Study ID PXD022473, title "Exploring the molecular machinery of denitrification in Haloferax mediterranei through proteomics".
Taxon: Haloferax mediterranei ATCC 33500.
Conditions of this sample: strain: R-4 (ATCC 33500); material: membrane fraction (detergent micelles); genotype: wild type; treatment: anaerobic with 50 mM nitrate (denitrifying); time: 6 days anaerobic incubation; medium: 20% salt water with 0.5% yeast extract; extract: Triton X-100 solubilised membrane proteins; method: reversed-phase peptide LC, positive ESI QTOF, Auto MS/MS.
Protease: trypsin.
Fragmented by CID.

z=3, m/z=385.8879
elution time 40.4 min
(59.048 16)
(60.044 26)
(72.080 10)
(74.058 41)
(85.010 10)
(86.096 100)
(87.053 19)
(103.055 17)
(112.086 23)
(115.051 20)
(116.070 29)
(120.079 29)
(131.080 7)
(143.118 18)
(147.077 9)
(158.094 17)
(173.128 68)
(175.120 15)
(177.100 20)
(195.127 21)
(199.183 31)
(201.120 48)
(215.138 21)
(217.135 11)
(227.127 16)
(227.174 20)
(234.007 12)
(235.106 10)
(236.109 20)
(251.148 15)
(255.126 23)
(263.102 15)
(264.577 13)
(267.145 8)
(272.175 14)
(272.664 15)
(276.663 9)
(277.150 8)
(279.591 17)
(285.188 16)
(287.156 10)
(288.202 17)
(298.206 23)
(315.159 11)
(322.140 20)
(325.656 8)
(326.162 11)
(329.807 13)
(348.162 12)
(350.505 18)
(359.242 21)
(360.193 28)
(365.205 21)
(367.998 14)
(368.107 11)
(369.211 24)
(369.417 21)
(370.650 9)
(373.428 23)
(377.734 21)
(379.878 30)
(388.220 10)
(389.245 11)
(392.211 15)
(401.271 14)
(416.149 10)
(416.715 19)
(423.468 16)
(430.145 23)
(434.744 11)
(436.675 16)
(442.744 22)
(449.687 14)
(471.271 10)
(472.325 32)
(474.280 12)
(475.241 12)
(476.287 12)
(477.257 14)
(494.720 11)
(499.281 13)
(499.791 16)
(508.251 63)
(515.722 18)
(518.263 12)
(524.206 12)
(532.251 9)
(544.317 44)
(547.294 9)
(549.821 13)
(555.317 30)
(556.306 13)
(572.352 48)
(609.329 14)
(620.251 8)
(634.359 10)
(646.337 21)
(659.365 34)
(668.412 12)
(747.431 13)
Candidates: {"GTIHLSASTIR": "99%"}
Modified residues: none | Precursor mass error: +1.0 ppm | Bonds covered: 10 of 10 | Source protein: Probable cyclic pyranopterin monophosphate synthase (moaC, I3R4H6) | Residues: 52-62 | Neutral mass: 1154.642 Da | Residues whose order the peaks leave open: none
Matched peaks:
60.044 → imm(S)
74.058 → imm(T)
86.096 → imm(L/I)
112.086 → imm(R-NH3)
131.080 → a2
158.094 → y1-NH3
175.120 → y1
195.127 → y3++
288.202 → y2
379.878 → prec-H2O+++
389.245 → y3
442.744 → y8++
476.287 → y4
499.281 → y9++
549.821 → y10++
609.329 → b6
634.359 → y6
747.431 → y7